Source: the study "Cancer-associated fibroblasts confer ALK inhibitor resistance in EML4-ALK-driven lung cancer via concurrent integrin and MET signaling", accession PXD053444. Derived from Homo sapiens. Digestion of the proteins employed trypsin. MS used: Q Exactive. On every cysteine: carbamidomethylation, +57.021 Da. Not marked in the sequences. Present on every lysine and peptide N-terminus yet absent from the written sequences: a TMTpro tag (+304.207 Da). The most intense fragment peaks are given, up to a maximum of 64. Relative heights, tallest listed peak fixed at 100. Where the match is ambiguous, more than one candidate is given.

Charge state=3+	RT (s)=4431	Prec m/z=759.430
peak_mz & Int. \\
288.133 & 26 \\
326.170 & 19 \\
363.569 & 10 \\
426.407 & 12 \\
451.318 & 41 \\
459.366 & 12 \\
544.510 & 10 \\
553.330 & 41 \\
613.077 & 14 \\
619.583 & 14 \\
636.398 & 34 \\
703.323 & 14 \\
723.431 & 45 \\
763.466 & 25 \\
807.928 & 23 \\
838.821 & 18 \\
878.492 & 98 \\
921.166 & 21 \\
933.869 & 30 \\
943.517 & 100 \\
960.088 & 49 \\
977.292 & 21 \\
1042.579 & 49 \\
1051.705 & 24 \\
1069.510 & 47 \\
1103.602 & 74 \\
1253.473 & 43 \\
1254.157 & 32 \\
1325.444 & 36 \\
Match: TFPLDVGSIVGYSGQK (99%)
Mods: only the fixed ones
Explained intensity: 53%
Cleavages seen: 8 of 15
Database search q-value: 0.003
Protein match: Prolyl endopeptidase (PREP, P48147)
Protein positions: 374-389
Organism: Homo sapiens
Neutral mass: 2275.268 Da
Assigned peaks: [(326.170, "int(PLD)"), (451.318, "y1+"), (553.330, "b2+"), (636.398, "y3+"), (723.431, "y4+"), (763.466, "b4+"), (878.492, "b5+"), (943.517, "y6+"), (1042.579, "y7+"), (1103.602, "b8-H2O+")]